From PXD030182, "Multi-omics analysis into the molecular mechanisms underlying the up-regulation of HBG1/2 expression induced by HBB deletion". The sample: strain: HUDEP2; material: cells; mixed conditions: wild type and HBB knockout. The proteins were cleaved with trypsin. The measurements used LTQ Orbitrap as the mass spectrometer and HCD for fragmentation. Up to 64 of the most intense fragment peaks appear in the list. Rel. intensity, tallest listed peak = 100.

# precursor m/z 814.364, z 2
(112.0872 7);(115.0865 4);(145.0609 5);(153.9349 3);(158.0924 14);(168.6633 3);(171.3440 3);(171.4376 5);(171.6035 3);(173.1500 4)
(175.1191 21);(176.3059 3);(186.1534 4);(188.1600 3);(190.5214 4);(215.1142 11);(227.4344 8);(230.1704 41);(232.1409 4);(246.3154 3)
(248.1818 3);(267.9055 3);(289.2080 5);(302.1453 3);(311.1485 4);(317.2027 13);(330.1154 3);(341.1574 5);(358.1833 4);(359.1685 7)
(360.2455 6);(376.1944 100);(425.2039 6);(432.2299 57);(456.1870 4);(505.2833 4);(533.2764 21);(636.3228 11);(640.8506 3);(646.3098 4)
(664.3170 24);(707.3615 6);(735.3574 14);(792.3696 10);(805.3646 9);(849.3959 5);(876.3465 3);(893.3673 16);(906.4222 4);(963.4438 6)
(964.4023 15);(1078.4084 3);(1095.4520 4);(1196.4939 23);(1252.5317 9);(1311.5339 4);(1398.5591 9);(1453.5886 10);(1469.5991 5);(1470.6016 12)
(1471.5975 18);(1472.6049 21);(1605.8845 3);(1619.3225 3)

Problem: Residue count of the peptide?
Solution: 16 amino acid residues.

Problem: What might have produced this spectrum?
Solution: {"[TMT6plex]-SDTMAGGGGSSDGSGR": "high"}

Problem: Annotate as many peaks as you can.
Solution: y1 175.12; y2 232.14; y4 376.19; y11 893.37; y12 964.40; y13 1095.45; y14 1196.49; y15 1311.53; b1 317.20; b2 432.23; b3 533.28; b4 664.32; b5 735.36; b6 792.37; b7 849.40; b8 906.42; b9 963.44; b12 1252.53; b15 1453.59; y1-NH3 158.09; y2-NH3 215.11; y3-NH3 302.15; y4-H2O 358.18; y4-NH3 359.17; y11-NH3 876.35; y13-NH3 1078.41; b4-H2O 646.31; a1 289.21; a3 505.28; a4 636.32; a5 707.36; prec-H2O 2+ 805.36; int(GS) 145.06; imm. R-NH3 112.09; intact tag 230.17

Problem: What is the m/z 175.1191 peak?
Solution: Peak m/z 175.1191 -> y1: the last residue (R), charge 1+.

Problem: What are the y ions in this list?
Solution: y1, y2, y4, y11, y12, y13, y14 and y15.

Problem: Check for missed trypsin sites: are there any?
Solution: Count: 0.